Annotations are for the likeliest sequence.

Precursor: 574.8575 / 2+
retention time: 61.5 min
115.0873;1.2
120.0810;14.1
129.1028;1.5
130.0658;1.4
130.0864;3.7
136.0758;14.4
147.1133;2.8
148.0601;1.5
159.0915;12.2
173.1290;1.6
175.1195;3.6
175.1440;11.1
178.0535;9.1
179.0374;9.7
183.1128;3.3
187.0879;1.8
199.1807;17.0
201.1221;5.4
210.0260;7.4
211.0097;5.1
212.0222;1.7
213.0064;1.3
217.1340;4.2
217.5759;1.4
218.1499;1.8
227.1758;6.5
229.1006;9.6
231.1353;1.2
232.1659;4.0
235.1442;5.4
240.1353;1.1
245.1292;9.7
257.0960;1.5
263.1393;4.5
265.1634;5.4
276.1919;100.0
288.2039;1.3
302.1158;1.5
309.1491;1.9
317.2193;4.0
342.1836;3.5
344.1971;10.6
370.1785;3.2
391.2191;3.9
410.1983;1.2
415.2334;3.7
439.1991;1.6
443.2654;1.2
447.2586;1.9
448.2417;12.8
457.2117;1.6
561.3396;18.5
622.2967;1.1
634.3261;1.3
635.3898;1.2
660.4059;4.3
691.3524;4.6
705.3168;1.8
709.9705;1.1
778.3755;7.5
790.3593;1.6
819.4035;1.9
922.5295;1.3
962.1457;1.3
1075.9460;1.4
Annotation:
ion	m/z
y5	561.3396
a2	199.1807
imm(Y)	136.0758
imm(F)	120.0810
int VPF	344.1971
b2	227.1758
y2-NH3	201.1221
y6	660.4059
y3	317.2193
y1-NH3	130.0864
int PFVA	415.2334
y1	147.1133
y4-NH3	447.2586
y2	218.1499
y1-H2O	129.1028
y8	922.5295
int VVPF	443.2654
Proposed peptide: LLYVVPFVAK
Confidence: confident, 99%
Next best: none
Modifications: none | Precursor mass error: -0.1 ppm | Matched intensity: 29% | Protein's organism: Mus musculus | Cleavage: one end was not made by the enzyme | Order taken from the database: Y3-V4, P6-F7

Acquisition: Organism(s): Mus musculus. Digestion was done with trypsin. Tandem mass spectra were obtained on Q Exactive HF.